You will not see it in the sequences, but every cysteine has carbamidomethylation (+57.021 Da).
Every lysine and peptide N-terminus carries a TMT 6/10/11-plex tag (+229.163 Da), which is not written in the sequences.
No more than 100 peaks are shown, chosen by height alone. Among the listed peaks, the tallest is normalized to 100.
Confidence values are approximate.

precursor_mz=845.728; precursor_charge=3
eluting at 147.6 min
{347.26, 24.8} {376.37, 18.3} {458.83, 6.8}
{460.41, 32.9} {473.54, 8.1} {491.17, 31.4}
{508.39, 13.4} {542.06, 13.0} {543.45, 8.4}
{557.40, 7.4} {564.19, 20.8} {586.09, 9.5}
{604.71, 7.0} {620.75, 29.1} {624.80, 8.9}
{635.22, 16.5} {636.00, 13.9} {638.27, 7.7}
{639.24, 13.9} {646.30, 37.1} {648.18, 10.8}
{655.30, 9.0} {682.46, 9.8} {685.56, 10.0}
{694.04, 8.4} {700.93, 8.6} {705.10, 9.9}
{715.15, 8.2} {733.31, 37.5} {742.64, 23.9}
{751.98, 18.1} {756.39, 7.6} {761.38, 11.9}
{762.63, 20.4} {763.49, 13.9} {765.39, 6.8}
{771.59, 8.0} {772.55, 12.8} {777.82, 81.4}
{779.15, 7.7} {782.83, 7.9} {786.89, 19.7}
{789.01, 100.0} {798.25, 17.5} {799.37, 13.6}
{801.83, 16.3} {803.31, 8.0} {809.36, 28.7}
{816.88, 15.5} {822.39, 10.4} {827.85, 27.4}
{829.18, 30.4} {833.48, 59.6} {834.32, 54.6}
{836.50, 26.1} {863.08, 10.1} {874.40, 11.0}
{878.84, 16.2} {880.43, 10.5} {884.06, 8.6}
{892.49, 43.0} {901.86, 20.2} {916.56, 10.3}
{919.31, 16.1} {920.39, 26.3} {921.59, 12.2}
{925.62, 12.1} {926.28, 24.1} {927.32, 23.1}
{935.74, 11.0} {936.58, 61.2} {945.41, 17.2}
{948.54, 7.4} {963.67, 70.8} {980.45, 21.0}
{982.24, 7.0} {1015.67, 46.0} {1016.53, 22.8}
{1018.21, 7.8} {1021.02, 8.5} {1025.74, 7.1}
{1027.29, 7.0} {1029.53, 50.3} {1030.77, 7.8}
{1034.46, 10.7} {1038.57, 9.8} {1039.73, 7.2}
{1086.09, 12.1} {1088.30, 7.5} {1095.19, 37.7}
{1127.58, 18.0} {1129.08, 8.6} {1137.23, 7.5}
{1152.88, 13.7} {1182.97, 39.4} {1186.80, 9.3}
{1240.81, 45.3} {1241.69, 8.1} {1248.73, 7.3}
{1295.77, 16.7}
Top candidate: DTN[+0.9840]GSQFFICTAETSWLDGR
Certainty: favoured, 75%
Other contenders: DTNGSQ[+0.9840]FFICTAETSWLDGR [outside chance, 15%]
Localization is not certain.
Source protein: Peptidyl-prolyl cis-trans isomerase (PAPYR_2271, A0ABQ8US09); Precursor neutral mass: 2534.162 Da
Annotation, taking the likeliest candidate:
| m/z | ion |
|---|---|
| 347.26 | y3 |
| 460.41 | y4 |
| 646.30 | y5 |
| 700.93 | b10^2 |
| 705.10 | y12^2 |
| 733.31 | y6 |
| 786.89 | b12^2 |
| 833.48 | b6 |
| 936.58 | b15-H2O^2 |
| 945.41 | b15^2 or y8-H2O |
| 963.67 | y8 |
| 980.45 | b7 |
| 1029.53 | b16-H2O^2 |
| 1034.46 | y9 |
| 1038.57 | b16^2 |
| 1095.19 | b17^2 |
| 1127.58 | b8 |
| 1152.88 | b18^2 |
| 1240.81 | b9 |
| 1241.69 | b9 isotope |
| 1295.77 | y11 |

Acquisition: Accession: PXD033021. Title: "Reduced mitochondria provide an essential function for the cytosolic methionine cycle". The specimen is from Paratrimastix pyriformis. Sample conditions: material: cells; tmt channels: differential centrifugation subcellular fractions (LOPIT). Cleavage enzyme: trypsin. MS2 spectra: CID, acquired on Orbitrap Fusion. Fragment masses are of low resolution, good to about 0.5 m/z.